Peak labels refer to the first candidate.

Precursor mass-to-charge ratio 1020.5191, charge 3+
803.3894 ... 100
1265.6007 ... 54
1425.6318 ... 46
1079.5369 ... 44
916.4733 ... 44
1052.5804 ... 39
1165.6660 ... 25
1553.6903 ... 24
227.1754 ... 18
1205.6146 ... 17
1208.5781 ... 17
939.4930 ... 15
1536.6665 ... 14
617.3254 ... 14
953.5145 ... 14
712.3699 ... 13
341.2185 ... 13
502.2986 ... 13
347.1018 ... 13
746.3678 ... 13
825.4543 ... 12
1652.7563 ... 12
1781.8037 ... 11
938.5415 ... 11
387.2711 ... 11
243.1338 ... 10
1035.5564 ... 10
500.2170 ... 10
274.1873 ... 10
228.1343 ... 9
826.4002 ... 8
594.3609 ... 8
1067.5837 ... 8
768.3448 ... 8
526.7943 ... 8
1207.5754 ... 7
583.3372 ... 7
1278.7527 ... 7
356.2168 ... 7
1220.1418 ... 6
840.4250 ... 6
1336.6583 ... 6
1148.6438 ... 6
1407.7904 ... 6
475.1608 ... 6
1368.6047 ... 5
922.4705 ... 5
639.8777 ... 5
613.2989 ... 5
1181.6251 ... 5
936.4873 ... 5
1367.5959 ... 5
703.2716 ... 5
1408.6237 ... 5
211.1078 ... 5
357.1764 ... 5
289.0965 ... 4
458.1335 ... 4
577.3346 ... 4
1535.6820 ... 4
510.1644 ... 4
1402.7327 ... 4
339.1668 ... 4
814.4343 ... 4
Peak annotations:
ion	m/z
y2	274.1873
y3	387.2711
y4	502.2986
y5	617.3254
y6	746.3678
y7	803.3894
y8	916.4733
y9	1079.5369
y10	1208.5781
y11	1265.6007
y12	1425.6318
y13	1553.6903
y14	1652.7563
y15	1781.8037
b2	227.1754
b3	341.2185
b6	594.3609
b8	840.4250
b9	953.5145
b10	1052.5804
b11	1165.6660
b12	1278.7527
b13	1407.7904
y13-H2O	1535.6820
y13-NH3	1536.6665
y13-H2O^2	768.3448
b6-NH3	577.3346
b9-NH3	936.4873
b10-NH3	1035.5564
b11-NH3	1148.6438
internal-IN	228.1343
internal-IE	243.1338
internal-QC[+57.0215]	289.0965
internal-EVQ-H2O	339.1668
internal-C[+57.0215]GE	347.1018
internal-LIE	356.2168
internal-EVQ	357.1764
internal-QC[+57.0215]GE	475.1608
internal-PGVMD	500.2170
internal-C[+57.0215]GEY	510.1644
internal-PGVMDL	613.2989
Peptide: LINPGVMDLVLIEVQC[+57.0215]GEYLGEDDIVR, confident, 99%
Modified residues: carbamidomethylation on C16
Precursor mass error: -0.0 ppm
Intensity explained: 80%
Bond coverage: 21 of 26
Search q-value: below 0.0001
Organism: Cupriavidus necator
Neutral mass: 3058.535 Da

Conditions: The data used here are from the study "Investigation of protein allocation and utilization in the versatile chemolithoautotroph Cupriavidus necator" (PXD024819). Organism of origin: Cupriavidus necator H16. Recorded for this sample: strain: H16 (DSM 428); genome: GCA_000009285.2; material: whole cells; setting: chemostat steady state; medium: minimal medium, ammonium limitation (fructose carbon source); dilution rate: 0.20 per hour. Proteolysis: trypsin. The instrument in this experiment was Q Exactive HF; ions were fragmented by HCD.